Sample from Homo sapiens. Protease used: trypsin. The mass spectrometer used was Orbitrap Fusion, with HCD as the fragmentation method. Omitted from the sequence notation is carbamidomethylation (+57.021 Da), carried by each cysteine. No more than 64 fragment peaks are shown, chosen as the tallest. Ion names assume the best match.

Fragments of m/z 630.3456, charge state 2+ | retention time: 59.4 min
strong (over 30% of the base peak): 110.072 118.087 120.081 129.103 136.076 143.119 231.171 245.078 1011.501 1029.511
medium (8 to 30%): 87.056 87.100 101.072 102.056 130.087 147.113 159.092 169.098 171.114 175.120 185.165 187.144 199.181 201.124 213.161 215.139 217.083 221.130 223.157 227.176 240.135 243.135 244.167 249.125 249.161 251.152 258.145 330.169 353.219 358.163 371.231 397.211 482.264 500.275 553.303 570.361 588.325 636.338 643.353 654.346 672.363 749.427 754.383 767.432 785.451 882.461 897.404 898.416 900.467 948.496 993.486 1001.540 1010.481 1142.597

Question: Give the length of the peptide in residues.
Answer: Number of residues: 11.

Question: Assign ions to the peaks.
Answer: 118.09 = y1 +V, 231.17 = y2 +L, 588.33 = y5 +IN(deam)E, 258.15 = b2 +EK, 371.23 = b3 +L, 500.28 = b4 +E, 672.36 = b6 +AT, 785.45 = b7 +I, 900.47 = b8 +N(deam), 1029.51 = b9 +E, 1142.60 = b10 +L, 213.16 = y2-H2O, 240.14 = b2-H2O, 353.22 = b3-H2O, 482.26 = b4-H2O, 553.30 = b5-H2O, 654.35 = b6-H2O, 767.43 = b7-H2O, 882.46 = b8-H2O, 1011.50 = b9-H2O, 102.06 = a1, 330.17 = internal TIN(deam), 358.16 = internal IN(deam)E

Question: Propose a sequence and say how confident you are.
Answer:
1. EKLEATIN(deam)ELV | high, 99%

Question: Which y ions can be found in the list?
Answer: y1, y2 and y5.

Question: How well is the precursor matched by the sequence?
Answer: The m/z should be 630.3401 in theory, so the error is +8.7 ppm.